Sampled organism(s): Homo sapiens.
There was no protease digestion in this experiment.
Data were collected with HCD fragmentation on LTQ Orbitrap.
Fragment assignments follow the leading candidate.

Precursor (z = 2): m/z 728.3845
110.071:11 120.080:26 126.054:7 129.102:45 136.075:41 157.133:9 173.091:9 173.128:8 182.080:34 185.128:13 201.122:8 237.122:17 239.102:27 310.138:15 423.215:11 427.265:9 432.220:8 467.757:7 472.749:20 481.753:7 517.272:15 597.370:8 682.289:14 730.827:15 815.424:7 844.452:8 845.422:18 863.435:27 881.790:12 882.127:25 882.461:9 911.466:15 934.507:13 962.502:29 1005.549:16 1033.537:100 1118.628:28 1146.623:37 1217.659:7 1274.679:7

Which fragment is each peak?
y1 182.080 | y2 239.102 | y3 310.138 | b7 863.435 | b7++ 432.220 | b8 962.502 | b8++ 481.753 | b9 1033.537 | b9++ 517.272 | b10 1146.623 | b11 1217.659 | b12 1274.679 | b7-H2O 845.422 | b8-H2O++ 472.749 | a8 934.507 | a9 1005.549 | a10 1118.628 | int AI-CO 157.133 | int TV-CO 173.128 | int AI 185.128 | int TV 201.122 | Y immonium 136.075

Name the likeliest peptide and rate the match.
- NLQRSYTVAIAGY | very high

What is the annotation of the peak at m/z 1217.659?
You are looking at b11 at m/z 1217.659, which corresponds to the first 11 residues (NLQRSYTVAIA), charge 1+.

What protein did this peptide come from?
Complement C3 (C3, P01024), residues 1182 to 1194.